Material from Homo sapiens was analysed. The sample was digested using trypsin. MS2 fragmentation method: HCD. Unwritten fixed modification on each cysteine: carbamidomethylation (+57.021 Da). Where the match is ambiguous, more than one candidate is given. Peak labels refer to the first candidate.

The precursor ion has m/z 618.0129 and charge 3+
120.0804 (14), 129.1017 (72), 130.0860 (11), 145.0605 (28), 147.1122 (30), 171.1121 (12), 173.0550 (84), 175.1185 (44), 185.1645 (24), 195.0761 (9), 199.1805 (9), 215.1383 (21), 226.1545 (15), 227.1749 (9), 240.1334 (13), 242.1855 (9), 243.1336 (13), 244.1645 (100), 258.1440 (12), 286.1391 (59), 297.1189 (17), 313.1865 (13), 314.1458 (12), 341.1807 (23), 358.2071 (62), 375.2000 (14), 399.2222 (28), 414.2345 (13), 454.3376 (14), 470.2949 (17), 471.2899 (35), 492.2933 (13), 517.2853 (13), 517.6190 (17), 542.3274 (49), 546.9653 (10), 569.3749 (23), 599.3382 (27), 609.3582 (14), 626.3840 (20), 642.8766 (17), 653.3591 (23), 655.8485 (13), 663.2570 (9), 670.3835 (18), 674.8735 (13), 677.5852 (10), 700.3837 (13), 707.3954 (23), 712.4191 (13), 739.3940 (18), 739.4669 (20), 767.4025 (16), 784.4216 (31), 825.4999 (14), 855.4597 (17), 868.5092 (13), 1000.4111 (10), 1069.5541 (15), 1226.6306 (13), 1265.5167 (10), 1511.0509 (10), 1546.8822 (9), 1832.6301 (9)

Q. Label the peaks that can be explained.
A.
147.1122 y1
244.1645 y2
358.2071 y3
471.2899 y4
542.3274 y5
670.3835 y6
784.4216 y7
855.4597 y8
1226.6306 y11
173.0550 b1
286.1391 b2
399.2222 b3
626.3840 b5
739.4669 b6
868.5092 b7
655.8485 b11++
129.1017 y1-H2O
130.0860 y1-NH3
226.1545 y2-H2O
341.1807 y3-NH3
653.3591 y6-NH3
767.4025 y7-NH3
609.3582 b5-NH3
739.3940 b13-NH3++
145.0605 a1
258.1440 a2
199.1805 internal LI-CO
215.1383 internal LE-CO
227.1749 internal LI
242.1855 internal IK
243.1336 internal LE
313.1865 internal QAI
314.1458 internal ANQ
454.3376 internal LIKV
470.2949 internal KVLE

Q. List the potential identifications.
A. (+43.01)-ELIKVLEEANQAINPK 0.99

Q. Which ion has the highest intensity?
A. m/z 244.1645 is assigned as y2, that is, the last 2 residues (PK), charge 1+.

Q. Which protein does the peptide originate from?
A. Probable ATP-dependent RNA helicase DDX17 (DDX17, Q92841), residues 532 to 547.